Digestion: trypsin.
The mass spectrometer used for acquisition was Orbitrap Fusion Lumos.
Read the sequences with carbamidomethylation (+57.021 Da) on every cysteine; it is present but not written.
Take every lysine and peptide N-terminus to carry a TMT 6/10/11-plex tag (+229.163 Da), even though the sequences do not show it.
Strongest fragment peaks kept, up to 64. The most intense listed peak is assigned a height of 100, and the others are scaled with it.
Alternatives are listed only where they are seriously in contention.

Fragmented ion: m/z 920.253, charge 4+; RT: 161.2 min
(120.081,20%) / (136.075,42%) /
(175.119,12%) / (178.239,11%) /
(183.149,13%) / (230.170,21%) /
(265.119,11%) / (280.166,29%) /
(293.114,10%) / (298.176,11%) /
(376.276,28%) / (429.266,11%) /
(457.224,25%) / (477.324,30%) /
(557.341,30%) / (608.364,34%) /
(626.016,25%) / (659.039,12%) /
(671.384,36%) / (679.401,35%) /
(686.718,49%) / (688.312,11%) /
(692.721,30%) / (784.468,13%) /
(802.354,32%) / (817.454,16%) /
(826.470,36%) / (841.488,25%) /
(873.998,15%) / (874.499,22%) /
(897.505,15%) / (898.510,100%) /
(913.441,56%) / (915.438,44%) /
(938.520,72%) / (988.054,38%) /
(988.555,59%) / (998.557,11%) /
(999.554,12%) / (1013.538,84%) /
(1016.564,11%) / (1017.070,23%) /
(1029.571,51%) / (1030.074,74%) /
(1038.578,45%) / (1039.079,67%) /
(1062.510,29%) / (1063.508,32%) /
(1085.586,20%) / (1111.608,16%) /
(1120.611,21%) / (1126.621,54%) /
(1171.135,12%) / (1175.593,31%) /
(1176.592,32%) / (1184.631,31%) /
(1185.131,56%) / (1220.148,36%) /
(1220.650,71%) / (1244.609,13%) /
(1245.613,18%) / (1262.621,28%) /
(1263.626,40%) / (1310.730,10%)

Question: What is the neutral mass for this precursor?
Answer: From (m/z − 1.00728) × 4 we get 3676.983 Da.

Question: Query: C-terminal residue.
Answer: R, that is, arginine.

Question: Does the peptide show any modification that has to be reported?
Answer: No, nothing to report.

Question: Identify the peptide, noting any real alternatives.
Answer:
#1 QAHTMDPQLRLLLEVTYEAILDGGINPATLR	firm, 99%

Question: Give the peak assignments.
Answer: 136.075 imm Y; 175.119 y(1); 230.170 cleaved tag; 265.119 int TY; 293.114 int YE; 429.266 b(2); 457.224 b(6)++; 557.341 y(5); 626.016 b(14)+++; 659.039 b(15)+++; 671.384 y(6); 692.721 b(16)+++; 784.468 y(7); 817.454 b(12)++; 841.488 y(8); 873.998 b(13)++; 874.499 b(13)++ 13C; 898.510 y(9); 913.441 b(6); 938.520 b(14)++; 988.054 b(15)++; 988.555 b(15)++ 13C; 1013.538 y(10); 1029.571 b(16)-H2O++; 1030.074 b(16)-NH3++; 1038.578 b(16)++; 1039.079 b(16)++ 13C; 1126.621 y(11); 1184.631 b(18)++; 1185.131 b(18)++ 13C; 1220.148 b(19)++; 1220.650 b(19)++ 13C
Further peaks fit a co-eluting peptide: NDNDNIFLSPLSISTAFAMTK [z=3] - 376.276 y(1); 477.324 y(2); 608.364 y(3); 679.401 y(4); 688.312 b(4); 802.354 b(5); 826.470 y(5); 897.505 y(6); 915.438 b(6); 998.557 y(7); 1062.510 b(7); 1085.586 y(8); 1175.593 b(8); 1262.621 b(9)